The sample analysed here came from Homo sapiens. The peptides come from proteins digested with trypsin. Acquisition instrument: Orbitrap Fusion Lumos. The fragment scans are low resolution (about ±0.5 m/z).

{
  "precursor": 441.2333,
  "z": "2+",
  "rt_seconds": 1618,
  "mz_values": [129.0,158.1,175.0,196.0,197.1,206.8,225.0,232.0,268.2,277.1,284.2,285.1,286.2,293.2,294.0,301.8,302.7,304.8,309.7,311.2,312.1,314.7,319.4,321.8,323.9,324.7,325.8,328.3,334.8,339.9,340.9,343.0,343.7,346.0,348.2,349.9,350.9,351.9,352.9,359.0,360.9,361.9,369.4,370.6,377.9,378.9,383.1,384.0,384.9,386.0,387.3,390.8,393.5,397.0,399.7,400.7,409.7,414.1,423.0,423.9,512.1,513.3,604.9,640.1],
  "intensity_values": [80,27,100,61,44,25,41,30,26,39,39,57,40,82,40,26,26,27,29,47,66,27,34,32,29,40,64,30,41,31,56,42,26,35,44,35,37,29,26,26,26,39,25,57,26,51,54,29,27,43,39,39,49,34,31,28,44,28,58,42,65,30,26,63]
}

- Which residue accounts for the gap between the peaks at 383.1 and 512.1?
  Delta = 129.0; match: glutamate (E) (residue mass 129.0).

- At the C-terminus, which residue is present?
  R (arginine).

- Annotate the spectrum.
  y1 (175.0); y2 (312.1); y3 (383.1); y4 (512.1); y5 (640.1); y1-NH3 (158.1)

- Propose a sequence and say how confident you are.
  QLQEAHR (confidence 0.98)

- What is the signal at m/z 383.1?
  That's y3 at m/z 383.1, in other words the last 3 residues (AHR), charge 1+.

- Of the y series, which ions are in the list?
  y1, y2, y3, y4 and y5.

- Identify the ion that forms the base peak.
  The annotation at m/z 175.0 is y1, which stands for the last residue (R), charge 1+.